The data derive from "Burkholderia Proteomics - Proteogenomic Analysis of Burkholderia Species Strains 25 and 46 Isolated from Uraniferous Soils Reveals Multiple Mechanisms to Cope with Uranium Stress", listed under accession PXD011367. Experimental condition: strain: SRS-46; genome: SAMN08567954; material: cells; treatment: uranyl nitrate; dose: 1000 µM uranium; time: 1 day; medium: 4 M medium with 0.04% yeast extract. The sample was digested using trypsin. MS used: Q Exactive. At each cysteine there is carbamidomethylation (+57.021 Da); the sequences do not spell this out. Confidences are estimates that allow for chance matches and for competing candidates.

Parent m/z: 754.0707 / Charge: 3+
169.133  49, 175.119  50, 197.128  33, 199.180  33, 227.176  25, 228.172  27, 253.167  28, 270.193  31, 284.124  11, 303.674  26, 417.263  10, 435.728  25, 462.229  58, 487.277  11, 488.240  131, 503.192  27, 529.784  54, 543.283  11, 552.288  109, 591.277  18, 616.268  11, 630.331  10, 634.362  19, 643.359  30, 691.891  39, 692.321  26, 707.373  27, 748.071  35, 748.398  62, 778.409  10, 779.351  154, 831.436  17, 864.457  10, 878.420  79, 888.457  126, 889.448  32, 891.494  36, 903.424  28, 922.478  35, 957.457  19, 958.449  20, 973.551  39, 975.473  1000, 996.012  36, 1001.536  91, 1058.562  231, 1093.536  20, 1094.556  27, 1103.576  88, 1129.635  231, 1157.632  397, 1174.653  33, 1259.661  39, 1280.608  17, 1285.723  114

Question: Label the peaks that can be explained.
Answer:
175.119: y1 +R
462.229: y4 +GTE
591.277: y5 +E
692.321: y6 +T
779.351: y7 +S
878.420: y8 +V
975.473: y9 +P
488.240: y9²⁺
1103.576: y10 +K
552.288: y10²⁺
1259.661: y12 +GV
630.331: y12²⁺
922.478: y18²⁺
996.012: y19²⁺ +F
270.193: b2 +IR
417.263: b3 +F
643.359: b5 +PE
831.436: b7 +TS
888.457: b8 +G
1001.536: b9 +I
1058.562: b10 +G
529.784: b10²⁺
1157.632: b11 +V
1285.723: b12 +K
691.891: b13²⁺ +P
957.457: y9-H2O
958.449: y9-NH3
543.283: y10-H2O²⁺
253.167: b2-NH3
435.728: b8-H2O²⁺
634.362: b12-H2O²⁺
973.551: a9
1129.635: a11
748.071: precursor-H2O³⁺
748.398: precursor-NH3³⁺
169.133: int(PV-CO)
197.128: int(PV)
228.172: int(VK)

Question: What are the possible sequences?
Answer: IRFPETSGIGVKPVSTEGTER
ID confidence: near certain
Probable co-eluting peptide: DYSHILAPATAYGK (2+), giving b4 503.192, b5 616.268, y7 707.373, y8 778.409, y9 891.494